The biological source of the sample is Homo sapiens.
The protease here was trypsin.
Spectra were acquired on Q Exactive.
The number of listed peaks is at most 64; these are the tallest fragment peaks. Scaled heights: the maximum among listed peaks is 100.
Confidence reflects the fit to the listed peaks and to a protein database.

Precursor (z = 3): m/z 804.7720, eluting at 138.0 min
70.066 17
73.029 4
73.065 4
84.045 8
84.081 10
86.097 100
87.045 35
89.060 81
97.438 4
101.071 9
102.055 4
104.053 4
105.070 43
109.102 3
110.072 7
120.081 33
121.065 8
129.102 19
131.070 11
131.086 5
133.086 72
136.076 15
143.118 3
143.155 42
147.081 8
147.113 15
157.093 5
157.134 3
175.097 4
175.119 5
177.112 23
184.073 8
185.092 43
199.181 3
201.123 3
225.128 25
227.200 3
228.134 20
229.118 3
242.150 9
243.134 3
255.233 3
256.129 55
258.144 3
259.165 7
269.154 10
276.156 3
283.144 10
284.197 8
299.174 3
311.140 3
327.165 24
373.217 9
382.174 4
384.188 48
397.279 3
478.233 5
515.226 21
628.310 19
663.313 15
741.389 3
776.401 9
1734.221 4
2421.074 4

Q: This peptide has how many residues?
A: Number of residues: 25.

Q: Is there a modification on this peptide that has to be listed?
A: Yes. The peptide carries the following: acetylation on the N-terminus.

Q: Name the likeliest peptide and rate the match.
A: {"[+42.0106]-AAAAGMLLLGLLQAGGSVLGQAMEK": "firm"}

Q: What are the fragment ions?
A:
  84.045 imm E-H2O
  84.081 imm K-NH3
  86.097 imm L/I
  101.071 imm Q
  102.055 imm E
  104.053 imm M
  129.102 y1-H2O
  147.113 y1
  185.092 b2
  228.134 a3
  256.129 b3
  258.144 y2-H2O
  276.156 y2
  284.197 int(LLG)
  299.174 a4
  327.165 b4
  384.188 b5
  397.279 int(LLLG)
  478.233 y4
  515.226 b6
  628.310 b7
  663.313 y6
  741.389 b8
  776.401 y7

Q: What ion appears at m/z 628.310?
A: m/z 628.310 is identified as b7, representing the first 7 residues (AAAAGML), charge 1+.

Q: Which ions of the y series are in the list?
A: y1, y2, y4, y6 and y7.

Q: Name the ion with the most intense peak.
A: Peak m/z 86.097 -> imm L/I: the immonium ion of leucine or isoleucine.

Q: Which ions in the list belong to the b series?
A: b2, b3, b4, b5, b6, b7 and b8.